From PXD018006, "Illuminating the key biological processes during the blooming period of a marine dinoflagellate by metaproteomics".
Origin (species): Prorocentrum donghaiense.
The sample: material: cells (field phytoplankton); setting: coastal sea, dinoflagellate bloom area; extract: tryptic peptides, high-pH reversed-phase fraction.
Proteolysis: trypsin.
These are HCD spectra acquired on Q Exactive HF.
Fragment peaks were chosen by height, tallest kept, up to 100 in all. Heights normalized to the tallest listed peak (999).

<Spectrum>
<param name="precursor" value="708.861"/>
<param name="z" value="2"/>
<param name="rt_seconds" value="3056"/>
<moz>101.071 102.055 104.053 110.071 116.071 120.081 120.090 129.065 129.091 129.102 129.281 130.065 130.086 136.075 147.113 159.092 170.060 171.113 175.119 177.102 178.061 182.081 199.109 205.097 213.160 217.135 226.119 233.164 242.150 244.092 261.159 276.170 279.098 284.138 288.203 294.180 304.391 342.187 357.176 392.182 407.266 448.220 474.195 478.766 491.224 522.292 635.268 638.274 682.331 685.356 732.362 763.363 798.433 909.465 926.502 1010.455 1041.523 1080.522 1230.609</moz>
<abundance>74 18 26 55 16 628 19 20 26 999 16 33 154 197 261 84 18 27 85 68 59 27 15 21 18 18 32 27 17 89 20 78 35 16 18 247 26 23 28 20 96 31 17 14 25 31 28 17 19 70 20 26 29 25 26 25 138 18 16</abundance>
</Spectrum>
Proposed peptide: (carb)-GFKDQIYDIFK (confidence 70%) or GFK(carb)DQIYDIFK (confidence 20%)
Precursor neutral mass: 1415.707 Da
Annotation (best match): 129.102 y1-H2O, 120.081 imm. F, 147.113 y1, 294.180 y2, 136.075 imm. Y, 130.086 y1-NH3, 1041.523 y8, 407.266 y3, 244.092 internal DQ, 276.170 y2-H2O, 101.071 imm. Q, 685.356 y5, 279.098 internal YD, 448.220 b7++, 522.292 y4, 798.433 y6, 357.176 internal DQI, 233.164 internal IF-CO, 926.502 y7, 1010.455 b8, 491.224 b4, 909.465 y7-NH3, 392.182 internal IYD, 261.159 internal IF, 732.362 b6, 242.150 internal QI, 474.195 b4-NH3